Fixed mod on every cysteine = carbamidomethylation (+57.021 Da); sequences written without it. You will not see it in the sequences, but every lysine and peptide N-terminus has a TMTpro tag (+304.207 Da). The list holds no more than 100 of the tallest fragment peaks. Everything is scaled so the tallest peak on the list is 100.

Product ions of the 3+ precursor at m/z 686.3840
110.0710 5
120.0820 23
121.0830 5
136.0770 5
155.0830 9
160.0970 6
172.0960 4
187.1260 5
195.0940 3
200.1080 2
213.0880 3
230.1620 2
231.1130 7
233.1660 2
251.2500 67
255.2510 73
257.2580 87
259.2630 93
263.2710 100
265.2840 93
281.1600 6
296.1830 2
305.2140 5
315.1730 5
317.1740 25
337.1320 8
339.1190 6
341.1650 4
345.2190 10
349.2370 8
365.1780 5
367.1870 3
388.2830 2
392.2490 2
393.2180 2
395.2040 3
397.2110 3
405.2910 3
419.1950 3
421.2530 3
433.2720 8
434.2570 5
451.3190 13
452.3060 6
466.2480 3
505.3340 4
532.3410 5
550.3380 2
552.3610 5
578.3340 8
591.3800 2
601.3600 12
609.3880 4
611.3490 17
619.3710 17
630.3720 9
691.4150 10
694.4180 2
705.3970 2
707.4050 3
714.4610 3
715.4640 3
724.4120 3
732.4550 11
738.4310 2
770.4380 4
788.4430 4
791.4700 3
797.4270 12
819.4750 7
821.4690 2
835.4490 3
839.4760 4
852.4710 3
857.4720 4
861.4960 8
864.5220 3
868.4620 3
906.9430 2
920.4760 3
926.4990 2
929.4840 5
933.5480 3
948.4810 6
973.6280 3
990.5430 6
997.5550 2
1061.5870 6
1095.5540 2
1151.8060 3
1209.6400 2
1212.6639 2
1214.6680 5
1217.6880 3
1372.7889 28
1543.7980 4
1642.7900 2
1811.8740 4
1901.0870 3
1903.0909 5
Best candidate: CLLQIQASTGETK
Confidence: moderate
Other contenders: CLLQIQASTEGTK [very weak]
Precursor neutral mass: 2056.130 Da
Identified fragments (top candidate):
y1: 451.3190
b3: 691.4150
b2: 578.3340
b4: 819.4750
tag ion: 305.2140
y2: 552.3610
y12-17^2: 788.4430
y5: 839.4760
y7: 997.5550
y6: 926.4990
y4: 738.4310
a2: 550.3380
y5-18: 821.4690

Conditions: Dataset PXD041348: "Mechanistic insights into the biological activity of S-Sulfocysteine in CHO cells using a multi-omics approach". In terms of species, the sample is from Cricetulus griseus. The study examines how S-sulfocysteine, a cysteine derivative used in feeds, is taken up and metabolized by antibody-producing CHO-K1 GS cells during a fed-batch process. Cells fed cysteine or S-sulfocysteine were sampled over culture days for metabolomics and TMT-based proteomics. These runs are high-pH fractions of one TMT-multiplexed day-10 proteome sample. The sample: run type: fraction series; strain: CHO-K1 GS; material: cells; extract: tryptic peptides, high pH reversed-phase fraction; fraction: fraction 3. The digestion used trypsin. MS/MS acquired on timsTOF Pro.